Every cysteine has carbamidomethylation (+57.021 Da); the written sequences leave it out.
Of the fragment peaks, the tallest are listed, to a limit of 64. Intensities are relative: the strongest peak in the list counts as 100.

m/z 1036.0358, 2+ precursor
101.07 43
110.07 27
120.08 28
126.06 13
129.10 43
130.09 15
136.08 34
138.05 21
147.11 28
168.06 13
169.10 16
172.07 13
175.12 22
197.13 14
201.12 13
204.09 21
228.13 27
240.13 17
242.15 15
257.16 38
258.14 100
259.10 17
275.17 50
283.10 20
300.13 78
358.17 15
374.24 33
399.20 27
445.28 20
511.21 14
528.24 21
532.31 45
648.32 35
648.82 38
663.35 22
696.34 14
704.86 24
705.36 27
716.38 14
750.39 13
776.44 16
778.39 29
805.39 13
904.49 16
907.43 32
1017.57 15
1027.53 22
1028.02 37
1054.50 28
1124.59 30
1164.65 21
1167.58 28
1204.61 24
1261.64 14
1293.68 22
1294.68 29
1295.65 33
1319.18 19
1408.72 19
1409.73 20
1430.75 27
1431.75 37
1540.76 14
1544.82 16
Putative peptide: NGQVELHEFLQLMSAVQK, confident, 99%
Mods: none | Formula: C91H147N25O28S | Precursor error: +0.1 ppm | Intensity explained: 78% | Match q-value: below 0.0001 | Source protein: Glycerol-3-phosphate dehydrogenase, mitochondrial (Gpd2, Q64521) | Location: 676-693 | Observed mass: 2070.057 Da
Marked peaks:
* 101.07 = immonium Q
* 110.07 = immonium H
* 120.08 = immonium F
* 129.10 = y_1-H2O
* 130.09 = y_1-NH3
* 147.11 = y_1
* 172.07 = b_2
* 228.13 = int QV
* 242.15 = int LQ
* 257.16 = y_2-H2O
* 258.14 = y_2-NH3
* 275.17 = y_2
* 283.10 = b_3-NH3
* 300.13 = b_3
* 374.24 = y_3
* 399.20 = b_4
* 445.28 = y_4
* 511.21 = b_5-NH3
* 528.24 = b_5
* 532.31 = y_5
* 648.32 = b_11(2+)
* 648.82 = b_11(2+) M+1
* 663.35 = y_6
* 704.86 = b_12(2+)
* 705.36 = b_12(2+) M+1
* 750.39 = a_7
* 776.44 = y_7
* 778.39 = b_7
* 805.39 = b_14-NH3(2+)
* 904.49 = y_8
* 907.43 = b_8
* 1017.57 = y_9
* 1027.53 = precursor-NH3(2+)
* 1028.02 = precursor-NH3(2+) M+1
* 1054.50 = b_9
* 1164.65 = y_10
* 1167.58 = b_10
* 1293.68 = y_11
* 1294.68 = y_11 M+1
* 1295.65 = b_11
* 1408.72 = b_12
* 1409.73 = b_12 M+1
* 1430.75 = y_12
* 1431.75 = y_12 M+1

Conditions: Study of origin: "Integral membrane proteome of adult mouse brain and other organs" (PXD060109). This sample is of Mus musculus origin. Sample conditions: genotype: wild type; material: intestine; extract: integral membrane fraction (carbonate-extracted); time: adult. Protein cleavage by trypsin.